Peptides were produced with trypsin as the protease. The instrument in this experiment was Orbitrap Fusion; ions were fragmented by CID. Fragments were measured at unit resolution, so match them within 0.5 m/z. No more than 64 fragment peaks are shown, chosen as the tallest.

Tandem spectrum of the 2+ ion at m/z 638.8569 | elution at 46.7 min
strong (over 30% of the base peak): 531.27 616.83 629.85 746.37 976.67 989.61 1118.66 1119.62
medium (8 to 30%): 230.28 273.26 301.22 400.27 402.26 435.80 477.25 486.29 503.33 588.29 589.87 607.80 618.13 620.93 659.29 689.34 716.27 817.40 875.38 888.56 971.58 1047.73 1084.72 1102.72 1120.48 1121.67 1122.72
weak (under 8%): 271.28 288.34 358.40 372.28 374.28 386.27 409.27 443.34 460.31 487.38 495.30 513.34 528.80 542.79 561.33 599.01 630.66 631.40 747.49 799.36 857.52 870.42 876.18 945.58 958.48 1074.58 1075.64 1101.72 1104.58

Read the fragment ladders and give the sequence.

The precursor m/z of 638.8569 at charge 2+ translates to a neutral mass of 1275.699 Da.

Take water plus a proton (19.018) as the start and read the y series from the C-terminus:
y(n) 460.31: +441.29 = an open gap
y(n) 561.33: +101.02 = T
y(n) 689.34: +128.01 = a gap, perhaps Q, or A + G
y(n) 746.37: +57.03 = G
y(n) 875.38: +129.01 = E
y(n) 976.67: +101.29 = T
Step from the final y ion to the whole peptide (MH+): 300.04 = A with the terminal +229.16

b ions, from the N-terminus, starting at a proton (1.007):
b1 301.22: +300.21 = A with the terminal +229.16
b2 402.26: +101.04 = T
b3 531.27: +129.01 = E
b4 588.29: +57.02 = G
b5 659.29: +71.00 = A
b6 716.27: +56.98 = G
b7 817.40: +101.13 = T
b8 888.56: +71.16 = A
b9 989.61: +101.05 = T
b10 1102.72: +113.11 = L/I
Interval from the last b ion to the full peptide (MH+ less H2O): 155.98 = R

Spectrum assigned to (tmt)-ATEGAGTATIR (calc. 1275.699 Da). The mass differences alone cannot distinguish L from I.

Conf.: 0.99
Fragment ions: 629.85 parent-18^2+ | 746.37 y8 | 976.67 y10 | 531.27 b3 | 989.61 b9 | 888.56 b8 | 301.22 b1 | 659.29 b5 | 875.38 y9 | 817.40 b7 | 1102.72 b10 | 716.27 b6 | 588.29 b4 | 402.26 b2 | 273.26 a1 | 503.33 a3 | 689.34 y7 | 799.36 b7-18 | 870.42 b8-18 | 631.40 a5 | 747.49 y8 iso1 | 460.31 y4 | 374.28 a2 | 372.28 y3-17 | 958.48 y10-18 | 1074.58 a10 | 561.33 y5 | 857.52 y9-18 | 513.34 b3-18